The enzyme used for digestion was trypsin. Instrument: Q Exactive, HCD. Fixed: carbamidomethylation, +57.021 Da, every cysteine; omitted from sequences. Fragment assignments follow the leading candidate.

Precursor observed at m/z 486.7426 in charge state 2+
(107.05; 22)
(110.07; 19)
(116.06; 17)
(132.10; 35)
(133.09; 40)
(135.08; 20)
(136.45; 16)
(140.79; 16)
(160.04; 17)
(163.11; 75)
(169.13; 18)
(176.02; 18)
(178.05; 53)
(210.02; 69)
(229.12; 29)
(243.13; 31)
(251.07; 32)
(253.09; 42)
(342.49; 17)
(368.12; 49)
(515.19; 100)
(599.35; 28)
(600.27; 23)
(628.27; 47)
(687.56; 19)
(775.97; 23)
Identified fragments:
- imm H, 110.07
- y1, 132.10
- y2-NH3, 229.12
- b2, 253.09
- b3, 368.12
- b4, 515.19
- b5, 628.27
Peptide matches: {"DHDFIVNL": 0.98}
Molecular formula: C44H65N11O14
Calculated mass: 971.4712 Da
Mass error: -0.6 ppm
Intensity explained: 37%
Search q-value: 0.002
Neutral mass: 971.471 Da
Specificity: one end was not made by the enzyme